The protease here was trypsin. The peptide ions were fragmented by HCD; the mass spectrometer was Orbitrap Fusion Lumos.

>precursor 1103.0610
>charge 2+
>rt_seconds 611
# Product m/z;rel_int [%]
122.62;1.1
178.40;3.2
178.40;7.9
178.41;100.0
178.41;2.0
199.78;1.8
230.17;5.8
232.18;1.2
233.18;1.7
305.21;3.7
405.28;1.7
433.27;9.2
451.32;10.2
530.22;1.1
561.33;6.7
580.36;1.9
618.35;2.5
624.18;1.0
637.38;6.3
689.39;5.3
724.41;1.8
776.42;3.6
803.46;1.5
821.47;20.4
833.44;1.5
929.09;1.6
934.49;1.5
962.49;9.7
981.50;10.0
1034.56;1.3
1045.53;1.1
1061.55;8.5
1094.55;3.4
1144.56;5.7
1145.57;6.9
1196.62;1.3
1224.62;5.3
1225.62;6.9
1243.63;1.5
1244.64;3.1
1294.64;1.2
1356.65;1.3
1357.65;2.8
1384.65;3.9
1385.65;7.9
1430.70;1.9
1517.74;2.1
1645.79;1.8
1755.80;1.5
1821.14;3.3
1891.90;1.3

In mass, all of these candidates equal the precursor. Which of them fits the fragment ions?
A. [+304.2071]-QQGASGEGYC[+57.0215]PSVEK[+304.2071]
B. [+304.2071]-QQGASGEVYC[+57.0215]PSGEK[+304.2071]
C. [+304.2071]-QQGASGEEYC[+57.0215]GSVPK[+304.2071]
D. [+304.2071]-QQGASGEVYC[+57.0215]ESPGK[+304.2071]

Select B ([+304.2071]-QQGASGEVYC[+57.0215]PSGEK[+304.2071]). Matched b and y ions per candidate: 10 for A, 18 for B, 9 for C and 15 for D.

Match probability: 99%
Annotated peaks: 305.21: tag ion; 405.28: a1+; 433.27: b1+; 451.32: y1+; 561.33: b2+; 580.36: y2+; 618.35: b3+; 637.38: y3+; 689.39: b4+; 724.41: y4+; 776.42: b5+; 803.46: y5-H2O+; 821.47: y5+; 833.44: b6+; 934.49: a7+; 962.49: b7+; 981.50: y6+; 1061.55: b8+; 1094.55: prec-NH3++; 1144.56: y7+; 1145.57: y7+ iso1; 1196.62: a9+; 1224.62: b9+; 1225.62: y8-H2O+; 1243.63: y8+; 1356.65: a10+; 1384.65: b10+; 1755.80: y14-NH3+